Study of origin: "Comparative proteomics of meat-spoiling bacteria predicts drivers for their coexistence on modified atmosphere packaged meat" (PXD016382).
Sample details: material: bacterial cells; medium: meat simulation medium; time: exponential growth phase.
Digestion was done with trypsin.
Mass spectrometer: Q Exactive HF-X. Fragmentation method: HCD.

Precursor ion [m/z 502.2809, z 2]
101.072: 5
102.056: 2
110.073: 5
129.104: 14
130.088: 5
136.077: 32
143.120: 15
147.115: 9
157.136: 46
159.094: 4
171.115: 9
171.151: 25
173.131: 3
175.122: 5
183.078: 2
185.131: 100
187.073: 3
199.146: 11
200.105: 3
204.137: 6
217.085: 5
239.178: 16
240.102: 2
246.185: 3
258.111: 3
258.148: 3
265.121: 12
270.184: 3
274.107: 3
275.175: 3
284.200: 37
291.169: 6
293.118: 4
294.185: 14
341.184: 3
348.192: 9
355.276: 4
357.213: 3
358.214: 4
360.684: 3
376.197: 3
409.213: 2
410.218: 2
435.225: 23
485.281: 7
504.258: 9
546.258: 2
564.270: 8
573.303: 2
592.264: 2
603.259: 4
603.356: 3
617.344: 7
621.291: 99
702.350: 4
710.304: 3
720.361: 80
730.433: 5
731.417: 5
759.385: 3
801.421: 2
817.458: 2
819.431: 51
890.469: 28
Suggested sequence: IAVVGESGSGK (99%)
Backbone bonds with an ion: 10 of 10
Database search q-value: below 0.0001
Measured neutral mass: 1002.547 Da
Matched peaks:
147.115	y(1)+
204.137	y(2)+
291.169	y(3)+
348.192	y(4)+
435.225	y(5)+
564.270	y(6)+
621.291	y(7)+
720.361	y(8)+
360.684	y(8)++
819.431	y(9)+
410.218	y(9)++
890.469	y(10)+
185.131	b(2)+
284.200	b(3)+
129.104	y(1)-H2O+
130.088	y(1)-NH3+
546.258	y(6)-H2O+
702.350	y(8)-H2O+
801.421	y(9)-H2O+
157.136	a(2)+
143.120	internal AV-CO
171.115	internal AV
171.151	internal VV-CO
187.073	internal GE
199.146	internal VV
217.085	internal ES
270.184	internal AVV
274.107	internal GES
102.056	imm. E